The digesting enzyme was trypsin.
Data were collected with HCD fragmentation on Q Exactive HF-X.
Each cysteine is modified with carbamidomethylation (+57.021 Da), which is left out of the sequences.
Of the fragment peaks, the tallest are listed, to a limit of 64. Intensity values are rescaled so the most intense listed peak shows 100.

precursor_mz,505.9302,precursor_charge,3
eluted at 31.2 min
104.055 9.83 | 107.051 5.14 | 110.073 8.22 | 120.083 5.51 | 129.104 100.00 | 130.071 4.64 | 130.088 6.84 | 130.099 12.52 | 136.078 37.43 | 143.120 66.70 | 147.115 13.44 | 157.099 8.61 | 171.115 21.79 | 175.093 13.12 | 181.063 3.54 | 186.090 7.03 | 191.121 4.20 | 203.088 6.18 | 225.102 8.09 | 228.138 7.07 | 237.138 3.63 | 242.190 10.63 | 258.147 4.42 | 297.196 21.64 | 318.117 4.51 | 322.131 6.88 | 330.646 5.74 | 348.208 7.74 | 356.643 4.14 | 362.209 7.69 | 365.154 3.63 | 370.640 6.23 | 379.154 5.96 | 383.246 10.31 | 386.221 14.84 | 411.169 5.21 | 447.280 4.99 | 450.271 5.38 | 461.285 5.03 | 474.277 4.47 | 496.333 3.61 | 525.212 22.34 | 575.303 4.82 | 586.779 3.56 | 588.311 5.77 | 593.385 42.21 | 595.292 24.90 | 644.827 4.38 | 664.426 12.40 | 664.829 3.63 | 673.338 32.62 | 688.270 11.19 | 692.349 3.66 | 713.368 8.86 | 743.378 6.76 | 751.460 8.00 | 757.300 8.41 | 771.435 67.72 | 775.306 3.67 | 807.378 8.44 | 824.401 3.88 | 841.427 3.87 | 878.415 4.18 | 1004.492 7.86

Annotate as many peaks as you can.
y1 +K: 147.12
y3 +SQ: 362.21
y6 +HDV: 713.37
y7 +Q: 841.43
y8 +Y: 1004.49
y10²⁺ +GQ: 595.29
y11²⁺ +V: 644.83
y12²⁺ +G: 673.34
b2 +AV: 171.12
b3 +G: 228.14
y1-H2O: 129.10
y1-NH3: 130.09
y2-NH3: 258.15
y7-NH3: 824.40
y10-NH3²⁺: 586.78
y12-NH3²⁺: 664.83
a2: 143.12
immonium H: 110.07
immonium Y: 136.08

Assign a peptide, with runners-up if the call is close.
AVGVGQYQHDVSQK
Posterior probability: 99%
Likely also present: MADAM(+15.99)IEGR, charge 2, m/z 505.23; its peaks: b2 203.09, b3 318.12, y4 474.28, y6 692.35, y7 807.38, y8 878.42